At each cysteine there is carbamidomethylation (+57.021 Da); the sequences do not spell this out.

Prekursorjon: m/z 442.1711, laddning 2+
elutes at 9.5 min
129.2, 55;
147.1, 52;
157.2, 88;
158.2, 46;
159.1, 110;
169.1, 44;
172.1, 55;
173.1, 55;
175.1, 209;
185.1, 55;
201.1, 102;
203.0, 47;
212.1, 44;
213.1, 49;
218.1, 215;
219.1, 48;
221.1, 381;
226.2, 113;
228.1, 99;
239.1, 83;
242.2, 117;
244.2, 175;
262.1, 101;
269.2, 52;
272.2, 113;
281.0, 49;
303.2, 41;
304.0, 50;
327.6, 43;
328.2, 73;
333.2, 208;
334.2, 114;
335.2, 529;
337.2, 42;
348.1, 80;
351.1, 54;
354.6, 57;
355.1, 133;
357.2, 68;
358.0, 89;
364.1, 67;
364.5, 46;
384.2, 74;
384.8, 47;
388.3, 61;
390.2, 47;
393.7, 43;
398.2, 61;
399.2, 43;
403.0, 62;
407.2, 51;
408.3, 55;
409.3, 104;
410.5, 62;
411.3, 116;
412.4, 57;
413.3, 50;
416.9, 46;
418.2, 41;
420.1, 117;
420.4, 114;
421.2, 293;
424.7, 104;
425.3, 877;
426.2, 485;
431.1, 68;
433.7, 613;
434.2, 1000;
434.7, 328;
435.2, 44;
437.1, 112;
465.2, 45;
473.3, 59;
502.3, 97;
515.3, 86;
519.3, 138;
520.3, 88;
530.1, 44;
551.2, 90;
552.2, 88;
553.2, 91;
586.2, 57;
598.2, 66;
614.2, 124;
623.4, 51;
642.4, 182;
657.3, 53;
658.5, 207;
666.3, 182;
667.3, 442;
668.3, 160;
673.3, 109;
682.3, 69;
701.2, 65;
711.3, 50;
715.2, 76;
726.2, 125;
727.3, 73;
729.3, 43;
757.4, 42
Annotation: [(157.2, "y1-H2O"), (175.1, "y1"), (218.1, "b2"), (244.2, "y2-H2O"), (262.1, "y2"), (333.2, "y3 or b3"), (420.1, "y4"), (551.2, "y5 or b5"), (666.3, "y6")]
Candidates:
1. GCDMSASR (confidence 90%)
Modified residues: only the fixed ones; Molecular formula: C31H54N12O14S2; Matched intensity: 11%; Backbone bonds with an ion: 4 of 7; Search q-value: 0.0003; Taxon: Prymnesium parvum

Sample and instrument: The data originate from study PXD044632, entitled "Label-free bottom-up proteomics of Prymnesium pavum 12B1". This one is from Prymnesium parvum. Sample details: strain: 12B1; material: lyophilized cell pellet; extract: tryptic peptides (urea/SDS lysate). Protease used: trypsin. The fragmentation method was CID, and the measurements were made on Orbitrap Fusion. Expect fragment mass errors of up to 0.5 m/z.